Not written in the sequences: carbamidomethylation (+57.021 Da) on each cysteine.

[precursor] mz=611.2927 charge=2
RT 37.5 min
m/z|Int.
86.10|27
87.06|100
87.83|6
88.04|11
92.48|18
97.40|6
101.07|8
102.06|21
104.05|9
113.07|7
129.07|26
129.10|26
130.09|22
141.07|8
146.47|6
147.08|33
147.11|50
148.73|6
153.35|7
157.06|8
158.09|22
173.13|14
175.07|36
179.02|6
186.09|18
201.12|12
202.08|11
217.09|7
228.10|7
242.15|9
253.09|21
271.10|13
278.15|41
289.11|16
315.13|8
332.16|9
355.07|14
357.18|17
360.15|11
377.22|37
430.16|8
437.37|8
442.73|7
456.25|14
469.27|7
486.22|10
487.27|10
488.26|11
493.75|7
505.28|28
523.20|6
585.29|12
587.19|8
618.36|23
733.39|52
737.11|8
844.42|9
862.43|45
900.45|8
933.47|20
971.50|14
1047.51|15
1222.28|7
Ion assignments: y1 = 147.11, y2 = 278.15, y3 = 377.22, y4 = 505.28, y5 = 618.36, y6 = 733.39, y7 = 862.43, y8 = 933.47, y9 = 1047.51, b2 = 175.07, b3 = 289.11, b4 = 360.15, y1-H2O = 129.10, y1-NH3 = 130.09, y4-H2O = 487.27, y4-NH3 = 488.26, y7-H2O = 844.42, b2-H2O = 157.06, b3-H2O = 271.10, b6-NH3 = 587.19, a2 = 147.08, a4 = 332.16, internal NA-CO = 158.09, internal NA = 186.09, internal SN = 202.08, internal IQ = 242.15, internal NAE = 315.13, internal DIQ = 357.18, internal NAED = 430.16, internal DIQV = 456.25, internal EDIQ = 486.22, imm(L/I) = 86.10, imm(N) = 87.06, imm(D) = 88.04, imm(Q) = 101.07, imm(E) = 102.06, imm(M) = 104.05
ID: SSNAEDIQVMK, probability 99%
Modified residues: none
Bond coverage: 9 of 10
Protein: chymotrypsin (LOC127351039, A0A8C4GRJ5)
Organism: Dicentrarchus labrax
Order not fixed by the main ion series: none

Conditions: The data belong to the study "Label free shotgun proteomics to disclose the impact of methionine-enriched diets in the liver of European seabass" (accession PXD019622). Origin (species): Dicentrarchus labrax. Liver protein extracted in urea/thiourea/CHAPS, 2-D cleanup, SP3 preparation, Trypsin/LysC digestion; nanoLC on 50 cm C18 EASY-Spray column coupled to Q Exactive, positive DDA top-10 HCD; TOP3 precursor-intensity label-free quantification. Experimental condition: material: liver; time: 85 days of feeding. The peptides come from proteins digested with trypsin. For these measurements the instrument was Q Exactive.